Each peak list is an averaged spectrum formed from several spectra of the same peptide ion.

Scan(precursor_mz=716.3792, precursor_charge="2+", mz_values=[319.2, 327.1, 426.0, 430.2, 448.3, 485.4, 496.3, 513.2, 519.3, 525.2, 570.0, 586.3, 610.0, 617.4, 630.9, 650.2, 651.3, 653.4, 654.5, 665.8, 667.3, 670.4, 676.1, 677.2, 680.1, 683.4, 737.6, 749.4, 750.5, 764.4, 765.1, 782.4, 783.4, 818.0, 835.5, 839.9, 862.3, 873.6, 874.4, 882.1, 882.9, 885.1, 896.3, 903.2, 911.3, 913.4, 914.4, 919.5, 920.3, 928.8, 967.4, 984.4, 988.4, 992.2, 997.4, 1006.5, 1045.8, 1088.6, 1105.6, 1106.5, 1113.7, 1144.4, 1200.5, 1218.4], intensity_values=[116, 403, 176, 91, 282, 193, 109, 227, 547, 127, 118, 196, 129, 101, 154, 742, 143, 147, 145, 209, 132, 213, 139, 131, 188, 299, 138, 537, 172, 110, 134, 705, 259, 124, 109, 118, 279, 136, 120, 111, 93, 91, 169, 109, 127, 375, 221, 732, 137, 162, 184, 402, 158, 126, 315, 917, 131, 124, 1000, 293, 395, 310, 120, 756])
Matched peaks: 319.2: y3, 448.3: y4, 519.3: y5, 650.2: y6, 749.4: y7, 862.3: y8, 919.5: y9, 1006.5: y10, 1105.6: y11, 1218.4: y12, 610.0: y12++, 327.1: b3, 513.2: b5, 683.4: b7, 782.4: b8, 913.4: b9, 984.4: b10, 1113.7: b11, 430.2: y4-H2O, 988.4: y10-H2O, 496.3: b5-NH3, 764.4: b8-H2O, 967.4: b10-NH3, 485.4: a5, 651.3: y6 M+1, 750.5: y7 M+1, 783.4: b8 M+1, 914.4: b9 M+1, 1106.5: y11 M+1
Peptide matches:
  NVIVSGLVMAEDGK, 99%
Modifications: none; Monoisotopic mass: 1430.7439 Da; Bonds covered: 10 of 13; Source protein: Isoleucine--tRNA ligase, cytoplasmic (irs1, O13651); Protein positions: 583-596; Residues the ladder does not order: N1-V2, D12-K14

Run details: This one is from Schizosaccharomyces pombe. Fragmentation: CID. Low-resolution MS/MS; allow 0.5 m/z on fragment masses.